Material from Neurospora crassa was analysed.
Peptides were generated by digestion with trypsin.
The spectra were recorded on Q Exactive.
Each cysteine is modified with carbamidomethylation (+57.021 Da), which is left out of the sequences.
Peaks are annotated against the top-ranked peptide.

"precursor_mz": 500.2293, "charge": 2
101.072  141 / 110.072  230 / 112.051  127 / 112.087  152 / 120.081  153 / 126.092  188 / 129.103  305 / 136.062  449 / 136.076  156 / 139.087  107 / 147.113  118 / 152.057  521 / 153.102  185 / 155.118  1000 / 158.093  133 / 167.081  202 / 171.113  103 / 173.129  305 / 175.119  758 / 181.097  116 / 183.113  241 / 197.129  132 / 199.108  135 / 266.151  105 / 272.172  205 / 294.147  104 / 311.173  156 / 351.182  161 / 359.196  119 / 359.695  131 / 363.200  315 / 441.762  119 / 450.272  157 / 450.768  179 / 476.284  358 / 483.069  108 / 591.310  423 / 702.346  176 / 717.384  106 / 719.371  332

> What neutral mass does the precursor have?
998.444 Da, which is the difference m/z − 1.00728 multiplied by 2.

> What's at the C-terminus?
It is arginine (R).

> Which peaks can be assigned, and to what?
{"175.119": "y(1)", "363.200": "y(3)", "476.284": "y(4)", "591.310": "y(5)", "719.371": "y(6)", "158.093": "y(1)-NH3", "702.346": "y(6)-NH3", "351.182": "y(6)-H2O(2+)", "183.113": "b(2)-H3PO4", "311.173": "b(3)-H3PO4", "101.072": "imm(Q)", "112.087": "imm(R-NH3)"}

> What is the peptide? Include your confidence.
{"S[Phospho]IQDLSTR": 0.99}

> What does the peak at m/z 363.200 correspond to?
Identity of m/z 363.200: y(3) - the last 3 residues (STR), charge 1+.

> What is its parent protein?
Methylenetetrahydrofolate reductase 2 (NCU09545, Q7S2B6), residues 345 to 352.

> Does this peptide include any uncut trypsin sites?
Missed sites: 0.

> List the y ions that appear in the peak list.
y1, y3, y4, y5 and y6.